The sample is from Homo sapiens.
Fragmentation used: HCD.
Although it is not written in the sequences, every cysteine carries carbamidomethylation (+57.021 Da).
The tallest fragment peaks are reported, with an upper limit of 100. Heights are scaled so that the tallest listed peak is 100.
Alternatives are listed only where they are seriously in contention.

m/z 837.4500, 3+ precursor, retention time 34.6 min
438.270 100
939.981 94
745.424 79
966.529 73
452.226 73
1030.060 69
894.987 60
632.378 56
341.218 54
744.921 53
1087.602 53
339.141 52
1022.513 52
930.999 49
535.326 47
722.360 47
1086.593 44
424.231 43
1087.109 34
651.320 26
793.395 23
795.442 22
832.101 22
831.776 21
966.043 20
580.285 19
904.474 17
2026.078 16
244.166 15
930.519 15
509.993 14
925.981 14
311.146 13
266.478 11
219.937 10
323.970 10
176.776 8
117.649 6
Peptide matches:
1) GGSHLQAAAQTPPRPGPPSAPPPPPK	99%
Modifications: none | Formula: C112H176N34O32 | Monoisotopic mass: 2509.3190 Da | Precursor mass error: +3.7 ppm | Intensity explained: 83% | Backbone bonds with an ion: 14 of 25 | Neutral mass: 2509.328 Da | Stretches of unproven order: G1-H4, P12-S19, P25-K26
Peak identities:
438.270  y4
939.981  b20²⁺
745.424  y15²⁺ iso1
966.529  y10-H2O
452.226  b5
1030.060  y21²⁺
894.987  y18²⁺
632.378  y6
341.218  y3
744.921  y15²⁺
339.141  b4
1022.513  b11
535.326  y5
722.360  b8
1086.593  y22²⁺
424.231  a5
651.320  b7
793.395  b9
795.442  y16²⁺
831.776  p-NH3³⁺
966.043  y20²⁺
580.285  b6
904.474  b19²⁺
244.166  y2
930.519  y19²⁺
311.146  a4